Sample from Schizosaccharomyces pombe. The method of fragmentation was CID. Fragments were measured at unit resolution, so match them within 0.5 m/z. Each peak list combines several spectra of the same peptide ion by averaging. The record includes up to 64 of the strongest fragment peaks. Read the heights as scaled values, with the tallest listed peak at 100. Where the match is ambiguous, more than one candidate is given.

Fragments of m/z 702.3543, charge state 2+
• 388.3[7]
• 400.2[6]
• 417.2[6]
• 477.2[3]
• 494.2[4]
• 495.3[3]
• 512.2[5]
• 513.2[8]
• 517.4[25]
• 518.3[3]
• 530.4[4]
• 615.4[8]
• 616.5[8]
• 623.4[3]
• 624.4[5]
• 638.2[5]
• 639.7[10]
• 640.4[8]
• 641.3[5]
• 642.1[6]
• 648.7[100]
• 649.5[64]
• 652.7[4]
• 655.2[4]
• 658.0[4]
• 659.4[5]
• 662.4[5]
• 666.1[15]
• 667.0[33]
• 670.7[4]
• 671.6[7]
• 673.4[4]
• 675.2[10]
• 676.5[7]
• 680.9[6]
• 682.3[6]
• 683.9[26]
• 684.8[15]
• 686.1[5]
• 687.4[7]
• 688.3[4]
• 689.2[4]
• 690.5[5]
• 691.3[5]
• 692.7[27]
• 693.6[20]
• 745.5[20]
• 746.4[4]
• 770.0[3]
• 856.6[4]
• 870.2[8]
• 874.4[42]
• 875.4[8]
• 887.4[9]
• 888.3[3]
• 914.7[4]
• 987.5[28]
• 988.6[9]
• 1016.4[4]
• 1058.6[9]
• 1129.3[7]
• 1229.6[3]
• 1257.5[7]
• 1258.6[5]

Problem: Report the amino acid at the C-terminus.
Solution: Lysine (K)

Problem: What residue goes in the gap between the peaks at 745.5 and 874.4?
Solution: Observed 128.9, residue mass 129.0, matched to glutamate (E).

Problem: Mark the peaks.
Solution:
m/z 388.3: y3+
m/z 400.2: b5-NH3+
m/z 417.2: b5+
m/z 512.2: b6-H2O+
m/z 513.2: b6-NH3+
m/z 517.4: y4+
m/z 518.3: y4+ 13C
m/z 530.4: b6+
m/z 616.5: y5+
m/z 659.4: b7+
m/z 745.5: y6+
m/z 746.4: y6+ 13C
m/z 856.6: y7-H2O+
m/z 874.4: y7+
m/z 875.4: y7+ 13C
m/z 887.4: b9+
m/z 888.3: b9+ 13C
m/z 987.5: y8+
m/z 988.6: y8+ 13C
m/z 1016.4: b10+
m/z 1058.6: y9+
m/z 1257.5: b12+
m/z 1258.6: b12+ 13C

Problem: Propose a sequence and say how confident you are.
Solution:
#1 SSGNALEEVEIQK [very strong, 99%]

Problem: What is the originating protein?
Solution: Protein kinase domain-containing protein ppk32 (ppk32, Q9P7X5), residues 140 to 152.

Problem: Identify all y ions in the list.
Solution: y3, y4, y5, y6, y7, y8 and y9.